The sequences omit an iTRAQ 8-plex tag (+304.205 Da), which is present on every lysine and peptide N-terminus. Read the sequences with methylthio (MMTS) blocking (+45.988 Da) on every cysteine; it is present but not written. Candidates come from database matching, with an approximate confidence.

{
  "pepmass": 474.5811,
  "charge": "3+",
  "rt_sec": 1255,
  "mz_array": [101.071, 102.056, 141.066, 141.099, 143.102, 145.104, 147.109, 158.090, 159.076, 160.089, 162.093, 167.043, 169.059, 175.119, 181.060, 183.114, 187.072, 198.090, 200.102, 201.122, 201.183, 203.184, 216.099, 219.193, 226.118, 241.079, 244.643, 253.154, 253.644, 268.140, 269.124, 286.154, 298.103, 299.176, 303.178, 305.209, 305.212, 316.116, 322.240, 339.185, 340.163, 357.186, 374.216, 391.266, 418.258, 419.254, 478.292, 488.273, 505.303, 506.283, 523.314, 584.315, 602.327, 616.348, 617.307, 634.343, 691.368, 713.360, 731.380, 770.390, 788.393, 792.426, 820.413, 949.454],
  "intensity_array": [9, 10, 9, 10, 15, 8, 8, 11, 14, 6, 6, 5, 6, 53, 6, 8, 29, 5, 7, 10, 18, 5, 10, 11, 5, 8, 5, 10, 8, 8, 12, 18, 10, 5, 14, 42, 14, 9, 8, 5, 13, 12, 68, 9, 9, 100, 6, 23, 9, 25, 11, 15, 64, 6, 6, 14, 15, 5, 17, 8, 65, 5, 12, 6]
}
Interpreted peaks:
mz,ion
175.12,y1
303.18,y2
374.22,y3
602.33,y5
788.39,y7
419.25,b1
506.28,b2
634.34,b3
691.37,b4
820.41,b5
949.45,b6
158.09,y1-NH3
286.15,y2-NH3
357.19,y3-NH3
584.32,y5-H2O
713.36,y6-H2O
488.27,b2-H2O
391.27,a1
478.29,a2
159.08,internal-GE-CO
169.06,internal-GE-H2O
187.07,internal-GE
200.10,internal-AQ
216.10,internal-SQ
298.10,internal-GEE-H2O
316.12,internal-GEE
101.07,Q immonium
102.06,E immonium
305.21,whole tag
Top hit: NSQGEEVAQR
How sure: 99%
Modified residues: only the fixed ones
Chemical formula: C50[13C]7H96N19[15N]O22
Error: +0.1 ppm
Intensity explained: 67%
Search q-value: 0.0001
Measured neutral mass: 1420.721 Da
Residues whose order the peaks leave open: none

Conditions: Taxonomy: Homo sapiens. Experimental condition: strain: Calu-3; material: cells. Digestion protease: trypsin. Source instrument: TripleTOF 5600.